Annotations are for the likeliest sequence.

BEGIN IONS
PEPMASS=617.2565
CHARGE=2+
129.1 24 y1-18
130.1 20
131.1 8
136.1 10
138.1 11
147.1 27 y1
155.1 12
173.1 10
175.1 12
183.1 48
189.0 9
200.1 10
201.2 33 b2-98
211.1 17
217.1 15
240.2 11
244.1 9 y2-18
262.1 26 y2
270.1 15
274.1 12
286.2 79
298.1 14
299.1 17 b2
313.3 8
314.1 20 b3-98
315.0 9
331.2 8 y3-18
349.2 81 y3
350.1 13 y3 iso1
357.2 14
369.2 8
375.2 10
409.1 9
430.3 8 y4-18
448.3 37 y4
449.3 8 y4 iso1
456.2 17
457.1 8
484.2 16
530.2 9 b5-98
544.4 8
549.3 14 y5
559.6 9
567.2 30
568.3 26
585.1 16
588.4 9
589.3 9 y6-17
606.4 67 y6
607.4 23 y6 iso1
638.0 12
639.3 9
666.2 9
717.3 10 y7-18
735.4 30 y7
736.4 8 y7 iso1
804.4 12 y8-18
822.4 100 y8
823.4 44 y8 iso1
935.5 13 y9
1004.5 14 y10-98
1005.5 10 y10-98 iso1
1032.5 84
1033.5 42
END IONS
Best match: MS[Phospho]ISEGTVSDK (prob. 0.99)
Molecular formula: C46H81N12O23PS
Monoisotopic mass: 1232.4996 Da
Mass error: -0.9 ppm
Bonds covered: 9 of 10
Species: Mus musculus
Observed mass: 1232.498 Da

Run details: Sample origin: Mus musculus. Instrument of acquisition: Orbitrap Fusion Lumos. MS2 resolution: low (0.5 m/z tolerance).